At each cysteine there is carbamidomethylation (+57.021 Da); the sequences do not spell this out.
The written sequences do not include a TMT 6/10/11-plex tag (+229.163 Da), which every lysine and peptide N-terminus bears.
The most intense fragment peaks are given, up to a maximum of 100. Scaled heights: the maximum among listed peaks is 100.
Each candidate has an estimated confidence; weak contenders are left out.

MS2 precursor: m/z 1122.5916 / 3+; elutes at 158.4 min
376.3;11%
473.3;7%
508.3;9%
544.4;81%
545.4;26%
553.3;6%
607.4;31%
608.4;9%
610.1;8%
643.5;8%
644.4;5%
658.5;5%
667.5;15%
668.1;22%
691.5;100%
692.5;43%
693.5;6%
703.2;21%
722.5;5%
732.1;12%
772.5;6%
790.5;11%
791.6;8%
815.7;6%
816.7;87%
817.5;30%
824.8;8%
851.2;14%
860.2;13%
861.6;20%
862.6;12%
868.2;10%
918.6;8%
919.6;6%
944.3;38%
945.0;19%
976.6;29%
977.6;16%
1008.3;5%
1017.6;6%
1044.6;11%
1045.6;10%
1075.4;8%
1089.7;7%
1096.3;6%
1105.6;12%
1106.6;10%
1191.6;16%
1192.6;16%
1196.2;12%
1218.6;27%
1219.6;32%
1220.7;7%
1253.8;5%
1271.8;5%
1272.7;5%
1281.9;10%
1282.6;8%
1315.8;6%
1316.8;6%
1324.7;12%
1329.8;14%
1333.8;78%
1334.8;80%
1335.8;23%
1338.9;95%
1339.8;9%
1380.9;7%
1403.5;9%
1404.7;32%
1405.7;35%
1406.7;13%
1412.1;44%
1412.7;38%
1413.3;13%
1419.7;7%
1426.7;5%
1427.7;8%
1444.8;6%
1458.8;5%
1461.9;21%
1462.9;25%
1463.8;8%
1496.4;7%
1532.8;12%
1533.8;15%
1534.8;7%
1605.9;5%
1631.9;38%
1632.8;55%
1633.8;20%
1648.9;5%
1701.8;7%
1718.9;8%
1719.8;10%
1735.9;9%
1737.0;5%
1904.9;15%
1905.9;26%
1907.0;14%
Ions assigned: y1 at 376.3; y3 at 544.4; y4 at 691.5; y6 at 861.6; y8 at 1089.7; y10 at 1333.8; y10++ at 667.5; y11 at 1461.9; y12++ at 824.8; y13++ at 868.2; b2 at 508.3; b3 at 607.4; b8 at 1105.6; b8++ at 553.3; b9 at 1218.6; b10 at 1404.7; b11 at 1532.8; b12 at 1631.9; b12++ at 816.7; b13 at 1718.9; b13++ at 860.2; b14 at 1904.9; b20++ at 1281.9; b22++ at 1412.1; y10-H2O at 1315.8; y11-NH3 at 1444.8; b13-NH3 at 1701.8; b13-H2O++ at 851.2; b14-H2O++ at 944.3; b20-H2O++ at 1272.7; y7 or b7 at 976.6; y3 isotope at 545.4; b3 isotope at 608.4; y4 isotope at 692.5; y6 isotope at 862.6; b8 isotope at 1106.6; y10 isotope at 1334.8; b13 isotope at 1719.8
Peptide candidates: {"YDVPSNAELWQVSWQPFLDGIFPAK": "99%"}
Modified residues: only the fixed ones; Formula: C155[13C]8H235N33[15N]2O42; Theoretical neutral mass: 3364.7538 Da; Protein: Eukaryotic translation initiation factor 2A (EIF2A, Q9BY44); Species: Homo sapiens; Observed mass: 3364.753 Da

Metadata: Sample origin: Homo sapiens. enzyme=trypsin. Peptides were fragmented with CID and the spectra were recorded on Orbitrap Fusion Lumos. Fragment tolerance: 0.5 m/z.